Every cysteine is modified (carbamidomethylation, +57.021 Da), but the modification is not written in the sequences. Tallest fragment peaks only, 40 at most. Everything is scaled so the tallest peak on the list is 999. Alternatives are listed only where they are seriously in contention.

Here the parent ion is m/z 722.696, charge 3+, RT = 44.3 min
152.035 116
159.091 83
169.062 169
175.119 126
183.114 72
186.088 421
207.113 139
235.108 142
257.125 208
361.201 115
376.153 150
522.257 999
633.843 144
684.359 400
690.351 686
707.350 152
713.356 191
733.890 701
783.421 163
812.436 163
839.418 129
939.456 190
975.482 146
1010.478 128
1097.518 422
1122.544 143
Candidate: GQAALDNM(ox)KVFEGVPAPYDK
Reliability: 0.90
Molecular formula: C96H148N24O31S
Intensity explained: 47%
Cleavages seen: 7 of 19
From protein: Large ribosomal subunit protein uL13 (rpl13a, Q553M7)
Measured neutral mass: 2165.066 Da
Residues whose order the peaks leave open: G1-Q2, A4-V10, E12-V14, P15-A16, P17-D19
Marked peaks:
ion	m/z
b2-NH3	169.062
b2	186.088
b3	257.125
PYD internal	376.153
y4	522.257
y6	690.351
y9	975.482
b19^2	1010.478
y10	1122.544

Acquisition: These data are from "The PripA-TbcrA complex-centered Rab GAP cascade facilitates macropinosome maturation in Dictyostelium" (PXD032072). In terms of species, the sample is from Dictyostelium discoideum. Proteolysis: trypsin. The spectra come from Q Exactive, and fragmentation was by HCD.